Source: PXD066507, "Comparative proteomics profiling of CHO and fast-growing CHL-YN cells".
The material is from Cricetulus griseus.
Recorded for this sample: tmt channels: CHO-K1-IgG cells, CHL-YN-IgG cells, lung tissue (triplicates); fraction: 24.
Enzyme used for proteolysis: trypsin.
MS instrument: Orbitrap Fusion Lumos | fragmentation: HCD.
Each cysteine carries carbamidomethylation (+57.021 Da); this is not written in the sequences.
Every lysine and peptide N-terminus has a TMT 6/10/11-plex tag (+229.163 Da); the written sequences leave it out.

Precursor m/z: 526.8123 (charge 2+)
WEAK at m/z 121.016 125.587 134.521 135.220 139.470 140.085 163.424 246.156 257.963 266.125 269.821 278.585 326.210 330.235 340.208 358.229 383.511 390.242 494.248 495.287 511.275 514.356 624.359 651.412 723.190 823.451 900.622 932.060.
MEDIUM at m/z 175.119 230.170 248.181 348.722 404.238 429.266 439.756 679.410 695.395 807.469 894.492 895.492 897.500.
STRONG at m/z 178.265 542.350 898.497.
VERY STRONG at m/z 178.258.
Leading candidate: QALHQAR
Confidence: 99%
Chemical formula: C42[13C]4H78N15[15N]O12
Theoretical neutral mass: 1051.6090 Da
Share of listed intensity explained: 39%
Neutral mass: 1051.610 Da
Residues the ladder does not order: none
Marked peaks:
y1 175.119
y2 246.156
y4 511.275
y5 624.359
y6 695.395
b1 358.229
b2 429.266
b3 542.350
b4 679.410
b4(2+) 340.208
b5 807.469
b5(2+) 404.238
b6(2+) 439.756
y4-17 494.248
a1 330.235
a3 514.356
a4 651.412
intact tag 230.170